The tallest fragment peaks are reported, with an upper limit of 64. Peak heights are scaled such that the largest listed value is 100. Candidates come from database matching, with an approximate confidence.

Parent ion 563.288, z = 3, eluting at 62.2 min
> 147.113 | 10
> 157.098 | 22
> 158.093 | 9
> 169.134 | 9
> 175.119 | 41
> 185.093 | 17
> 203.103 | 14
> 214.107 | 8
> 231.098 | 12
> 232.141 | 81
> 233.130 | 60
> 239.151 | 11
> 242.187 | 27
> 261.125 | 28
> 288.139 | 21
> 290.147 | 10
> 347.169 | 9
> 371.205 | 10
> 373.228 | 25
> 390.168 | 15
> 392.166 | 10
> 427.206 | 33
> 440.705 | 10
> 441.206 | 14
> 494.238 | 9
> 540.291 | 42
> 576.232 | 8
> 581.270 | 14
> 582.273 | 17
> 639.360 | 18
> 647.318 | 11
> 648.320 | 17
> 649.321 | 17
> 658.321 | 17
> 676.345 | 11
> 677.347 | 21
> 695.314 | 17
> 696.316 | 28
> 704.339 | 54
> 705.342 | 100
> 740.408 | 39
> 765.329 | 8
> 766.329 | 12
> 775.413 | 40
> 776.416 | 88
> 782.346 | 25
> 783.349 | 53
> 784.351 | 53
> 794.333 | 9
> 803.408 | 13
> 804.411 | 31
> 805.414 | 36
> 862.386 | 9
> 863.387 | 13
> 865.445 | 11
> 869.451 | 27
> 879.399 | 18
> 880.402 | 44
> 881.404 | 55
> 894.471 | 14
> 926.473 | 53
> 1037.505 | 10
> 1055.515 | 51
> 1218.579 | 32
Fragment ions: y1 +R = 175.119, y2 +D = 290.147, y3 +H = 427.206, y3(2+) = 214.107, y4 +I = 540.291, y5 +V = 639.360, y6 +T = 740.408, y7 +E = 869.451, y8 +G = 926.473, y9 +E = 1055.515, y10 +Y = 1218.579, y11(2+) +P = 658.321, b2 +LK = 242.187, b3 +M = 373.228, y1-NH3 = 158.093, y9-H2O = 1037.505, int PYE = 390.168, int MPY = 392.166, int PYEGE = 576.232
Suggested sequence: LKMPYEGETVIHDR
Confidence: near certain
Chemical formula: C74H118N20O23S; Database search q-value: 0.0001; Organism: Fusobacterium nucleatum

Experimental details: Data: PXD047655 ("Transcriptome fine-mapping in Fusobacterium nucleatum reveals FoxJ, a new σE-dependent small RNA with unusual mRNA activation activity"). Sample origin: Fusobacterium nucleatum subsp. nucleatum ATCC 23726. Proteolysis: trypsin. Acquisition: HCD on Orbitrap Fusion.